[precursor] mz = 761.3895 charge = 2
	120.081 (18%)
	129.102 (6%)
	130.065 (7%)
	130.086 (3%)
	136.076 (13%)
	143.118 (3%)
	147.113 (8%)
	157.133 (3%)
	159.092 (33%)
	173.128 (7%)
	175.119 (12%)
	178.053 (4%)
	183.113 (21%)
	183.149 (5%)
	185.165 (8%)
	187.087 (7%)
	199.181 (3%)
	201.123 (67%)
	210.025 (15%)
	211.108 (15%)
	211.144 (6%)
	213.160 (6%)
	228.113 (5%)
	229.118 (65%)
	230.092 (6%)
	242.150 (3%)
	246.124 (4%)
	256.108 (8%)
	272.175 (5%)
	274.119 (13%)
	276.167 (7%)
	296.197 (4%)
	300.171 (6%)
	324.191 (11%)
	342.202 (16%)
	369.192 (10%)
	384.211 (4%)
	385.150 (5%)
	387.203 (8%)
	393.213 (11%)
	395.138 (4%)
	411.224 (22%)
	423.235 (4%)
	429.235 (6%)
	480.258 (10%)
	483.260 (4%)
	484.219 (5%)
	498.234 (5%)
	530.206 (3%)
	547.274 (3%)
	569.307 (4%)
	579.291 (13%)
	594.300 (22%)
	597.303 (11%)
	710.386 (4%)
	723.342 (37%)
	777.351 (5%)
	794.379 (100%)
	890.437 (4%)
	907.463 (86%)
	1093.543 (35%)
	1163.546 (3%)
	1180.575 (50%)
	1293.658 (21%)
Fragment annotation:
- 175.12: y1
- 276.17: y2
- 423.24: y3
- 480.26: y4
- 594.30: y5
- 723.34: y6
- 794.38: y7
- 907.46: y8
- 1093.54: y9
- 547.27: y9++
- 1180.58: y10
- 1293.66: y11
- 229.12: b2
- 342.20: b3
- 429.24: b4
- 777.35: y7-NH3
- 890.44: y8-NH3
- 1163.55: y10-NH3
- 211.11: b2-H2O
- 324.19: b3-H2O
- 411.22: b4-H2O
- 597.30: b5-H2O
- 710.39: b6-H2O
- 201.12: a2
- 185.17: VL-CO internal
- 213.16: VL internal
- 246.12: SW-CO internal
- 256.11: SW-H2O internal
- 272.18: WL-CO internal
- 274.12: SW internal
- 300.17: WL internal
- 369.19: LSW-H2O internal
- 387.20: LSW internal
- 120.08: imm. F
- 159.09: imm. W
Interpretation: EVLSWLAENGFTR (confidence 0.99)
Matched intensity: 80% | Backbone bonds with an ion: 11 of 12 | Protein: Lipocalin/cytosolic fatty-acid binding domain-containing protein (PLOB_00007403, A0ABN8QNV6) | Residues: 122-134

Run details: In terms of species, the sample is from Porites lobata. Digestion of the proteins employed trypsin. MS instrument: Q Exactive | fragmentation: HCD.